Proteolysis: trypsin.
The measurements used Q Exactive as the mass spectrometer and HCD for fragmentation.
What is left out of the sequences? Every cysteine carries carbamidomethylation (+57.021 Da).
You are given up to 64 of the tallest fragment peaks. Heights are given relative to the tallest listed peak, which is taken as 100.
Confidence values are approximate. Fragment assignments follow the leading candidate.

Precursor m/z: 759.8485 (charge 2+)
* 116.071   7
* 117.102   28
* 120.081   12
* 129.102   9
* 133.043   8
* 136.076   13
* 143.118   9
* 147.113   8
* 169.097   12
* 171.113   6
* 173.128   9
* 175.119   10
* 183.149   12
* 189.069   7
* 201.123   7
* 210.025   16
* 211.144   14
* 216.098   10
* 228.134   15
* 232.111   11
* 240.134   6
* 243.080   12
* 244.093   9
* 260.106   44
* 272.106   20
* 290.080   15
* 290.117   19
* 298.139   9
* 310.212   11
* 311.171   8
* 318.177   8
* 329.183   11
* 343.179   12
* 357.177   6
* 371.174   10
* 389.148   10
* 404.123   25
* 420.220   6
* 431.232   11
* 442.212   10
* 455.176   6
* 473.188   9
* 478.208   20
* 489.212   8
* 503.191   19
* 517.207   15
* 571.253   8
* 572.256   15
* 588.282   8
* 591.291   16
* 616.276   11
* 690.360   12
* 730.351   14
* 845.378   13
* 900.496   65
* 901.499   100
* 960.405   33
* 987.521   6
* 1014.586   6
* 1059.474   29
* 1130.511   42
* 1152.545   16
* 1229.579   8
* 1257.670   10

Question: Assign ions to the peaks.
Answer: 120.081 [F immonium]; 136.076 [Y immonium]; 175.119 [y1]; 189.069 [b2]; 272.106 [b3-H2O]; 290.117 [b3]; 329.183 [int. GTVA]; 371.174 [b4-H2O]; 420.220 [y4]; 442.212 [b5-H2O]; 730.351 [y6]; 845.378 [y7]; 960.405 [y8]; 1059.474 [y9]; 1130.511 [y10]; 1229.579 [y11]

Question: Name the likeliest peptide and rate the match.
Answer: MGTVAVDDFYSGTR [99%]

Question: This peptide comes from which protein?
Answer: dihydropyrimidinase (PLOB_00011755, A0ABN8QWR3), residues 52 to 65.

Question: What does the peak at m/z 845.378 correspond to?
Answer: m/z 845.378 is labelled y7, which refers to the last 7 residues (DFYSGTR), charge 1+.

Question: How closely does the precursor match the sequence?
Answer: With a calculated m/z of 759.8483, the error comes to +0.3 ppm.